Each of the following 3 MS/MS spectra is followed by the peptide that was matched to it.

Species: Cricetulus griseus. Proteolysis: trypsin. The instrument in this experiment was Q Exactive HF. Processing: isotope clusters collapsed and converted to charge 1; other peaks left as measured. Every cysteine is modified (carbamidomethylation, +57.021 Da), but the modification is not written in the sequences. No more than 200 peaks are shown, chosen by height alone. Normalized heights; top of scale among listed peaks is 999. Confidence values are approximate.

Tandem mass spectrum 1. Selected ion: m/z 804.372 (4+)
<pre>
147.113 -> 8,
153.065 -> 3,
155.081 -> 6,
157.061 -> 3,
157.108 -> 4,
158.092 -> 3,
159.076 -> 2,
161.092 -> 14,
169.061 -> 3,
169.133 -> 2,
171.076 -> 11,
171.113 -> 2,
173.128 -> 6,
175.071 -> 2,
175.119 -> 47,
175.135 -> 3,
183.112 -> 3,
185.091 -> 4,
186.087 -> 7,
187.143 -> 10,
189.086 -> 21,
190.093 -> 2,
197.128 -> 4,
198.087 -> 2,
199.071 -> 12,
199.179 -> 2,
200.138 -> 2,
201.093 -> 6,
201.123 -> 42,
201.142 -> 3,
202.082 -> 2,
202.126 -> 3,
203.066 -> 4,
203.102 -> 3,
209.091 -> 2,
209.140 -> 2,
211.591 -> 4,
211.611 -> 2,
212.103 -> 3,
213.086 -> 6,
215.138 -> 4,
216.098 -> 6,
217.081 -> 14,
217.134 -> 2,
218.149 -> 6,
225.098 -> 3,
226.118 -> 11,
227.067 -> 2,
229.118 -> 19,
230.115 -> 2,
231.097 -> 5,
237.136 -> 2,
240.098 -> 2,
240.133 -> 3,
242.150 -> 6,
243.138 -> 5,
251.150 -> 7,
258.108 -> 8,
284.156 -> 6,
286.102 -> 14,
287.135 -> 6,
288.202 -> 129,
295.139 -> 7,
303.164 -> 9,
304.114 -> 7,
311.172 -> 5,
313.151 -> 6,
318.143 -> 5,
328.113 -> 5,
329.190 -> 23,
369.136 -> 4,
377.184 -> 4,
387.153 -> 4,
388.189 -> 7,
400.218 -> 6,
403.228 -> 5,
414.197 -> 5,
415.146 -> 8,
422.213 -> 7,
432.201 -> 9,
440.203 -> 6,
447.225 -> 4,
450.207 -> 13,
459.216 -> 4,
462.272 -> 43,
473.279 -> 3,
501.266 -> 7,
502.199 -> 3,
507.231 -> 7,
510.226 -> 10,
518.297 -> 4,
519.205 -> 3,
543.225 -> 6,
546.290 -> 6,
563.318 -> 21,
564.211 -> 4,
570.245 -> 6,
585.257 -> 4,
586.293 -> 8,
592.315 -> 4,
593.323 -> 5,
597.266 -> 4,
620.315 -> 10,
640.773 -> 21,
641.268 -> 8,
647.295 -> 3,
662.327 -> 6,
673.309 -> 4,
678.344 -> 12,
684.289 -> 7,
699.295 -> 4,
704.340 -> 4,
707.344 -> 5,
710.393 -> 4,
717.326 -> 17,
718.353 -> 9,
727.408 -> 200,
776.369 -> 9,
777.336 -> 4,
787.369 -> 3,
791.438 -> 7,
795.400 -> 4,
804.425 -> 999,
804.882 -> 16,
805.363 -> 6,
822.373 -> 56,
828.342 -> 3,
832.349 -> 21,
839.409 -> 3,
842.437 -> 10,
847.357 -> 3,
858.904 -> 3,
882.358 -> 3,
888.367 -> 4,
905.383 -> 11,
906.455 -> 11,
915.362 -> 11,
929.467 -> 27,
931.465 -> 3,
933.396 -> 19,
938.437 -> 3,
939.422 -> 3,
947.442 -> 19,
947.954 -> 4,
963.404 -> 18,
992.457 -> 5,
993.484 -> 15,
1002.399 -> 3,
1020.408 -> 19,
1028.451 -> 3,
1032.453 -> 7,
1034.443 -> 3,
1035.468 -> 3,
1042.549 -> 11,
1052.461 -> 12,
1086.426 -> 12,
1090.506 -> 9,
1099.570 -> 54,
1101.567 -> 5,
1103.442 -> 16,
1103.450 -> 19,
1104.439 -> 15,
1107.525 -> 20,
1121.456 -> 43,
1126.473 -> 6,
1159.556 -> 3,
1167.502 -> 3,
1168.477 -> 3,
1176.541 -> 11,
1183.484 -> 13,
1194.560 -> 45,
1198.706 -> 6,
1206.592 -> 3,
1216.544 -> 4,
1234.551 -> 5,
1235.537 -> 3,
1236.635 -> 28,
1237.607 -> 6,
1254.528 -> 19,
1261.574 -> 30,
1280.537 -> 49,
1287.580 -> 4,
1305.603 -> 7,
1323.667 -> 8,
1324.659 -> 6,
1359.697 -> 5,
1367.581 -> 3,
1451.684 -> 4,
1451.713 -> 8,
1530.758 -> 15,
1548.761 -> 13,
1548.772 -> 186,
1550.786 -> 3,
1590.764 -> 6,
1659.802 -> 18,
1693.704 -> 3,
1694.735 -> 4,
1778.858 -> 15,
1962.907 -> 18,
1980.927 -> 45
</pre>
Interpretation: STSENKEEDTLSDTEPGASHGLSDPNLDLR
Probability: 99%
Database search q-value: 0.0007
Fragment assignments: 155.081 int. PG, 157.108 y1-H2O, 158.092 y1-NH3, 159.076 int. AS, 161.092 a2, 171.076 b2-H2O, 171.113 int. GL, 173.128 int. LS-CO, 175.071 int. SD-CO, 175.119 y1, 183.112 int. LS-H2O, 185.091 int. DP-CO, 187.143 int. TL-CO, 189.086 b2, 197.128 int. TL-H2O, 198.087 int. GAS-H2O, 199.071 int. SE-H2O, 201.123 int. LS, 202.126 int. LS 13C, 203.066 int. SD, 203.102 int. TE-CO, 212.103 int. PN, 213.086 int. DP, 215.138 int. TL, 216.098 int. GAS, 217.081 int. SE, 225.098 int. SH, 226.118 int. PGA, 229.118 int. LD, 231.097 int. TE, 258.108 b3-H2O, 286.102 int. SDT-H2O, 288.202 y2, 304.114 int. SDT, 313.151 int. PGAS, 387.153 b4-H2O, 403.228 y3, 450.207 int. PGASH, 459.216 int. SENK, 502.199 b9-NH3^2, 507.231 int. PGASHG, 519.205 b5, 647.295 b6, 727.408 y6, 839.409 y16^2, 842.437 y7, 905.383 b8, 929.467 y8, 938.437 y18-H2O^2, 947.442 y18^2, 1002.399 b9-H2O, 1020.408 b9, 1042.549 y9, 1099.570 y10, 1103.450 b10-H2O, 1121.456 b10, 1234.551 b11, 1236.635 y11, 1323.667 y12, 1451.713 y14, 1530.758 y15-H2O, 1548.772 y15, 1659.802 y16-H2O, 1778.858 y17, 1962.907 y19-H2O, 1980.927 y19

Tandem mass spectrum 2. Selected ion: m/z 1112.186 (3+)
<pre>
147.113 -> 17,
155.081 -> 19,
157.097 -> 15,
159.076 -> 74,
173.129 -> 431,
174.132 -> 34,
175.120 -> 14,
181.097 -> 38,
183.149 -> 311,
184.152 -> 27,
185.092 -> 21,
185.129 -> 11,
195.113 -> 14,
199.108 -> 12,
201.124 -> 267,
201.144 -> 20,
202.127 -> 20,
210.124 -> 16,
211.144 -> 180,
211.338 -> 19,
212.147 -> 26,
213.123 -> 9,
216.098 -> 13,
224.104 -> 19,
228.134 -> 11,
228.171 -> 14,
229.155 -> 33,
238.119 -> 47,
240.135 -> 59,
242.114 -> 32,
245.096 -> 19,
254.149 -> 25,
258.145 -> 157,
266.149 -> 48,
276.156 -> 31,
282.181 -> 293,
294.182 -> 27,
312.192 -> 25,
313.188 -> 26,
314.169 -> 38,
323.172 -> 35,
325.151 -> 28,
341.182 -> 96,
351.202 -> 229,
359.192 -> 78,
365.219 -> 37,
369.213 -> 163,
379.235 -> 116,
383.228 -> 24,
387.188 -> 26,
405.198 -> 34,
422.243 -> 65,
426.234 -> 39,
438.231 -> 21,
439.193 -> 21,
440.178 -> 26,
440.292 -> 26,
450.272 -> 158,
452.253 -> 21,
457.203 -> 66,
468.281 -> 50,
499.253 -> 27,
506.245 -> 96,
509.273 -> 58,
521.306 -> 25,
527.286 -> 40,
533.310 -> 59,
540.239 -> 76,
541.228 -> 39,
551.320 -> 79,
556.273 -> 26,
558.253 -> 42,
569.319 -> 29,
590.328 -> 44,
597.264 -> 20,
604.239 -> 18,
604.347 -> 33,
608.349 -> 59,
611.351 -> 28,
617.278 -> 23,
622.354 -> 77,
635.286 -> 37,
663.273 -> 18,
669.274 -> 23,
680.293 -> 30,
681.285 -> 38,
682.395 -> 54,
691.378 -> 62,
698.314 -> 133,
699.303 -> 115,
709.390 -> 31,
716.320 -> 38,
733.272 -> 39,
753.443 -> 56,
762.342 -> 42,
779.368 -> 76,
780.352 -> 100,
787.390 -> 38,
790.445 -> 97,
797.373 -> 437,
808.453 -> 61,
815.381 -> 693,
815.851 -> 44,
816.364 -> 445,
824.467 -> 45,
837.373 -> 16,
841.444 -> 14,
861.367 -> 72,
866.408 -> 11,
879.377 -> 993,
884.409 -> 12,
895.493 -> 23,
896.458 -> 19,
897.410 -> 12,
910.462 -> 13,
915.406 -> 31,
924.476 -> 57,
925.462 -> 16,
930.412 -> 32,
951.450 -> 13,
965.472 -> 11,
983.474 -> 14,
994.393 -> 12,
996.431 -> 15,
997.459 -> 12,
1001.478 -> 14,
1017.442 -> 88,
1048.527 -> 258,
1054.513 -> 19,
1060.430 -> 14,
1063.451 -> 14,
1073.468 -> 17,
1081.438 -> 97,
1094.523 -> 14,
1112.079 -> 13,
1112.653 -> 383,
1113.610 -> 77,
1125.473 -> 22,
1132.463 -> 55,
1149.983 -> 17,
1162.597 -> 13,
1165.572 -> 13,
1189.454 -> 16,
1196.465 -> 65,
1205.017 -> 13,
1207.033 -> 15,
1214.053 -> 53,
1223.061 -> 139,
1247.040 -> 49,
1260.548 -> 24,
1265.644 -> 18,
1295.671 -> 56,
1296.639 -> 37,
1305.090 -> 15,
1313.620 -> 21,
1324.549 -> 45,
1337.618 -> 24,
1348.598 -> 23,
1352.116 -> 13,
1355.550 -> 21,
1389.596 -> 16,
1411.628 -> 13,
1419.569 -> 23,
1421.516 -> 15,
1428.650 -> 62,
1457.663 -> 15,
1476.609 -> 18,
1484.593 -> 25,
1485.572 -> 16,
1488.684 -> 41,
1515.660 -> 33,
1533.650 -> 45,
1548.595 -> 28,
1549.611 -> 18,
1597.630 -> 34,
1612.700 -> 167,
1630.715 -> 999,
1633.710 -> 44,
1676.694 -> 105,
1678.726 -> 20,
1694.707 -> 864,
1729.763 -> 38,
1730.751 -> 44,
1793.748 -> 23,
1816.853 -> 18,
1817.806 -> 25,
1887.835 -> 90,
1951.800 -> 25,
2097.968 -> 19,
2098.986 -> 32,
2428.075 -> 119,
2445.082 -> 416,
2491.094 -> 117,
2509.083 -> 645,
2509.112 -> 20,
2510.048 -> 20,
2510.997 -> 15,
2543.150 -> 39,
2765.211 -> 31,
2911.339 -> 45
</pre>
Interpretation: TVGTPIASVPGSTNTGTVPGSEKDSDPM(ox)ETEEK
Probability: 90%
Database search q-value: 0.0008
Fragment assignments: 147.113 y1, 173.129 a2, 174.132 a2 13C, 201.124 b2, 202.127 b2 13C, 224.104 int. PGS-H2O, 240.135 b3-H2O, 242.114 int. PGS, 254.149 int. VPG, 258.145 b3, 276.156 y2, 282.181 int. PIA, 294.182 int. TPI-H2O, 312.192 int. TPI, 341.182 b4-H2O, 359.192 b4, 369.213 int. GTPI, 383.228 int. TPIA, 387.188 y3-H2O, 405.198 y3, 438.231 b5-H2O, 457.203 int. PGSTN, 468.281 int. PIASV, 499.253 int. PGSEK, 506.245 y4, 541.228 y9^2, 551.320 b6-H2O, 558.253 int. PGSTNT, 617.278 y5-H2O, 622.354 b7-H2O, 635.286 y5, 709.390 b8-H2O, 733.272 int. PM(ox)ETEE, 808.453 b9-H2O, 815.381 y7-CH4SO, 861.367 y7-H2O, 879.377 y7, 994.393 y8, 1017.442 y9-CH4SO, 1081.438 y9, 1132.463 y10-CH4SO, 1196.465 y10, 1265.644 b14-NH3, 1324.549 y11, 1389.596 y12-CH4SO, 1488.684 y29^2, 1533.650 y14-CH4SO, 1630.715 y15-CH4SO, 1676.694 y15-H2O, 1694.707 y15, 1887.835 y18-CH4SO, 2445.082 y24-CH4SO, 2491.094 y24-H2O, 2509.083 y24

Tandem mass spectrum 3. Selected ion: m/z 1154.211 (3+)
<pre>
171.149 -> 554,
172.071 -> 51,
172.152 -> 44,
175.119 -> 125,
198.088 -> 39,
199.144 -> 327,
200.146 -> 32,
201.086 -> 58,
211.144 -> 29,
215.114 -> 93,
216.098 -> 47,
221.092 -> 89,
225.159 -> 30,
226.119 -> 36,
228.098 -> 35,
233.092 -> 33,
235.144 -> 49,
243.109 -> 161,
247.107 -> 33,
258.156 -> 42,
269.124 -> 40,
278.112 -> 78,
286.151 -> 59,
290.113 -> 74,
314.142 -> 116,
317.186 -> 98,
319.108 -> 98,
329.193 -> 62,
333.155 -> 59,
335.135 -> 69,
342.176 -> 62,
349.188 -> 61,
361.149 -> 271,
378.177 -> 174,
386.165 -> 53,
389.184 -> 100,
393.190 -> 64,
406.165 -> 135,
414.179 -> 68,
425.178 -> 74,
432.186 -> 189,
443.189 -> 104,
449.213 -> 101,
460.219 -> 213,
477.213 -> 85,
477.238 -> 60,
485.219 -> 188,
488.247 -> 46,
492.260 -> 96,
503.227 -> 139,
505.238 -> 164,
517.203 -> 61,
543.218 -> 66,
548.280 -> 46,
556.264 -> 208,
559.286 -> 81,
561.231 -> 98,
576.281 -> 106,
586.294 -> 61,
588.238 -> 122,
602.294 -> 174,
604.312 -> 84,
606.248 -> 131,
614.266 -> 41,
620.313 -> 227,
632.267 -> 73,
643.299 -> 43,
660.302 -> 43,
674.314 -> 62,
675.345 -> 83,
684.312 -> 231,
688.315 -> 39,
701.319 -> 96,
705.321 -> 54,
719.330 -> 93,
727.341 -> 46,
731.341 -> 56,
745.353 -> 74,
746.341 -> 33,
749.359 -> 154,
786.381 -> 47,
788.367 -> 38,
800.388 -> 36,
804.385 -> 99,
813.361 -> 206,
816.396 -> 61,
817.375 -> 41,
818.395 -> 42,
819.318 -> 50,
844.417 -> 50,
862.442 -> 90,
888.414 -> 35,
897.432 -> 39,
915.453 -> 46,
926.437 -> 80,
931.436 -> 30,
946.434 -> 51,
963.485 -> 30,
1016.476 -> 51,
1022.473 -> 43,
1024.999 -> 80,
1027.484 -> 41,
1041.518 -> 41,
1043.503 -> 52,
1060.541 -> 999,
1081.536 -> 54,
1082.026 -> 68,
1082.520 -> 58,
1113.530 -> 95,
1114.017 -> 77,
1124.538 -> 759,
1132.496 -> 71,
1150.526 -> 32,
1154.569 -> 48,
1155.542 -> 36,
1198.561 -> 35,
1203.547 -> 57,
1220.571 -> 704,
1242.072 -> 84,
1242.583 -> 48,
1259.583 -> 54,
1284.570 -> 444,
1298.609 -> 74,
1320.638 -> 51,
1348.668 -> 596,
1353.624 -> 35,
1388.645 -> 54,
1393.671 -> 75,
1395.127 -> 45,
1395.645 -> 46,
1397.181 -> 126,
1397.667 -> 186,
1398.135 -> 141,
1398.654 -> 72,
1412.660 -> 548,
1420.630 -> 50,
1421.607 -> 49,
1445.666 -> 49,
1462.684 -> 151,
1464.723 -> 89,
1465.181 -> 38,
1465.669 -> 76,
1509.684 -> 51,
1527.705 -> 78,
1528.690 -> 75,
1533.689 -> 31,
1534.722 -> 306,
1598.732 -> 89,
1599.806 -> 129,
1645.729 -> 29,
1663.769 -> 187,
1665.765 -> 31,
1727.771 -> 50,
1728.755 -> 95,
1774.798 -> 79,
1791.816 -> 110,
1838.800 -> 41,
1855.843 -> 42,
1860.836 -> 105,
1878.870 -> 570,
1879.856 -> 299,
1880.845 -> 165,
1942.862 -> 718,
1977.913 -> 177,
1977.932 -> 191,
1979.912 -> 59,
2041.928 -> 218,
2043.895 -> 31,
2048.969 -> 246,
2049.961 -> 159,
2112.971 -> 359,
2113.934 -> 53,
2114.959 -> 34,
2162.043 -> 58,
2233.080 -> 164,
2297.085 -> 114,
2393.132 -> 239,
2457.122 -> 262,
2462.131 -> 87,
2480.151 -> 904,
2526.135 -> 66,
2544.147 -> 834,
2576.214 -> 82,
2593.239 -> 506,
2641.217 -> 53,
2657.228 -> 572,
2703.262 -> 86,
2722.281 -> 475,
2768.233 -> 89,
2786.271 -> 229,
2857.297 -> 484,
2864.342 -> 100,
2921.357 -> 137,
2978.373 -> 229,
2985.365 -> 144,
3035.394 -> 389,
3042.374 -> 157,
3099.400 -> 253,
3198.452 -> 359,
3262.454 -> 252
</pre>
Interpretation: VVYGGGAAEISCALAVSQEADKCPTLEQYAM(ox)R
Probability: 99%
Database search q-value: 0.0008
Fragment assignments: 171.149 a2, 172.071 int. GGG, 172.152 a2 13C, 175.119 y1, 198.088 int. SQ-H2O, 199.144 b2, 200.146 b2 13C, 201.086 int. AE, 216.098 int. SQ, 221.092 int. YG, 243.109 int. GGGA, 258.156 y2-CH4SO, 278.112 int. YGG, 319.108 int. SCA, 329.193 y3-CH4SO, 335.135 int. YGGG, 393.190 y3, 505.238 y8-H2O^2, 586.294 b7-H2O, 604.312 b7, 620.313 y5-CH4SO, 675.345 b8, 684.312 y5, 749.359 y6-CH4SO, 786.381 b9-H2O, 804.385 b9, 813.361 y6, 862.442 y7-CH4SO, 926.437 y7, 963.485 y8-CH4SO, 1027.484 y8, 1060.541 y9-CH4SO, 1081.536 y19-CH4SO^2, 1113.530 y19^2, 1124.538 y9, 1220.571 y10-CH4SO, 1259.583 b25-NH3^2, 1284.570 y10, 1348.668 b14, 1412.660 y11, 1420.630 y25-NH3^2, 1509.684 y12-H2O, 1527.705 y12, 1534.722 b29^2, 1598.732 y13, 1663.769 y14-CH4SO, 1727.771 y14, 1838.800 y15-NH3, 1855.843 y15, 1878.870 y16-CH4SO, 1942.862 y16, 1977.932 y17-CH4SO, 2041.928 y17, 2048.969 b21, 2049.961 b21 13C, 2112.971 y18, 2162.043 y19-CH4SO, 2233.080 y20-CH4SO, 2297.085 y20, 2393.132 y21-CH4SO, 2457.122 y21, 2480.151 y22-CH4SO, 2526.135 y22-H2O, 2544.147 y22, 2593.239 y23-CH4SO, 2657.228 y23, 2722.281 y24-CH4SO, 2768.233 y24-H2O, 2786.271 y24, 2857.297 y25, 2864.342 y26-CH4SO, 2921.357 y27-CH4SO, 2985.365 y27, 3042.374 y28, 3099.400 y29, 3262.454 y30